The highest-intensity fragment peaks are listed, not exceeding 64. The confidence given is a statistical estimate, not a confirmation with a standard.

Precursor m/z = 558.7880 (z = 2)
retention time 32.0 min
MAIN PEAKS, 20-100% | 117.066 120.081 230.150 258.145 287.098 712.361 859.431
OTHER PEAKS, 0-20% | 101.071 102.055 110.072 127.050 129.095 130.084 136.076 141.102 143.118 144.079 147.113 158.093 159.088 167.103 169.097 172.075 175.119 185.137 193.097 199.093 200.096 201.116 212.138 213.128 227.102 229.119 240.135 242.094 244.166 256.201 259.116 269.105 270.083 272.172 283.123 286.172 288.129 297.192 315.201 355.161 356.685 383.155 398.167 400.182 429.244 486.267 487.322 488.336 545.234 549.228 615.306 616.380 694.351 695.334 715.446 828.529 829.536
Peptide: [+57.0215]-SLFPEGNPAK (70%)
Marked peaks:
mz,ion
147.113,y1 +K
315.201,y3 +PA
429.244,y4 +N
486.267,y5 +G
615.306,y6 +E
712.361,y7 +P
356.685,y7++
859.431,y8 +F
258.145,b2 +[+57.0215]-SL
297.192,y3-H2O
694.351,y7-H2O
695.334,y7-NH3
240.135,b2-H2O
117.066,a1
230.150,a2
141.102,int(PA-CO)
169.097,int(PA)
227.102,int(PE)
398.167,int(PEGN)
102.055,imm. E
120.081,imm. F

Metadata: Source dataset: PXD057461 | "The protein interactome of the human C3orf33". The sample under study is from Homo sapiens. Proteins were cut into peptides with trypsin. Recorded on Q Exactive.